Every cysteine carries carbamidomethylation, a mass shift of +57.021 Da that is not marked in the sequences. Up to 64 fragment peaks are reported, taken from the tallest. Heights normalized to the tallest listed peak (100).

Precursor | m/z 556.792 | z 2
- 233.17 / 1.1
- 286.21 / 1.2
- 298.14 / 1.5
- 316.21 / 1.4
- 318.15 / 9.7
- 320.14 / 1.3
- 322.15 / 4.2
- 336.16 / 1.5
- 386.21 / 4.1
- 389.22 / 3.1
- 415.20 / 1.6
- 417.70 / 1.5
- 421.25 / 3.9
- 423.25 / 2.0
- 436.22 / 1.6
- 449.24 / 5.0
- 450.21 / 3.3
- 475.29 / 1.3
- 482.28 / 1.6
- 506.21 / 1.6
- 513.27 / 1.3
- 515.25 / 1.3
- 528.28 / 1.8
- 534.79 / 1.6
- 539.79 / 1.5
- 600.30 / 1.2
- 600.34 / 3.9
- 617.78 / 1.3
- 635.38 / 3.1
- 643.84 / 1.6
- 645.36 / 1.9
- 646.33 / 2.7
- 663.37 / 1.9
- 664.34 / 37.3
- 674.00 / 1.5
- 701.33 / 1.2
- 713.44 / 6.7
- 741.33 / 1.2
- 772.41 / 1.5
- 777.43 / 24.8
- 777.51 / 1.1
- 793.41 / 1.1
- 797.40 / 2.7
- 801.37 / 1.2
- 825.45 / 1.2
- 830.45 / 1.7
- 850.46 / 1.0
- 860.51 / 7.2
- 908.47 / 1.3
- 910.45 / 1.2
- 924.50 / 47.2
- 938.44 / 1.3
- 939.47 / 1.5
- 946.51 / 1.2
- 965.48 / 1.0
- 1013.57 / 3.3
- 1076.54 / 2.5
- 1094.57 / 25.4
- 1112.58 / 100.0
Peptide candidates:
- STFIK[+86.0368]QM[+15.9949]R [0.85]
- STFLK[+86.0368]QM[+15.9949]R [0.05]
Mods: hydroxyisobutyrylation on K5 and oxidation on M7
Share of listed intensity explained: 75%
Cleavages seen: 6 of 7
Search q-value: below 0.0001
Neutral mass: 1111.569 Da
Residues whose order the peaks leave open: M7-R8
Marked peaks (best match):
mz,ion
318.15,b3-H2O
322.15,y2
336.16,b3
389.22,y5++
421.25,a4
449.24,b4
450.21,y3
475.29,int. FIK[+86.0368]
513.27,y7++
600.34,y4-CH4SO
635.38,a5
645.36,b5-H2O
663.37,b5
664.34,y4
713.44,y5-CH4SO
777.43,y5
860.51,y6-CH4SO
924.50,y6
1112.58,precursor

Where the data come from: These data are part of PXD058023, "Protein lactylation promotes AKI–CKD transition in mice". The sample originates from Mus musculus. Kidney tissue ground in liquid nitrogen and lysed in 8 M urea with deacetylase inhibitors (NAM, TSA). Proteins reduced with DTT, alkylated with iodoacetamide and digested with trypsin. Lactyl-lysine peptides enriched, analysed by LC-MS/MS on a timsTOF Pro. Recorded for this sample: material: kidney. The sample was digested using trypsin. Instrument: timsTOF Pro. Fragment peaks have been charge-reduced to 1+ wherever their charge could be determined.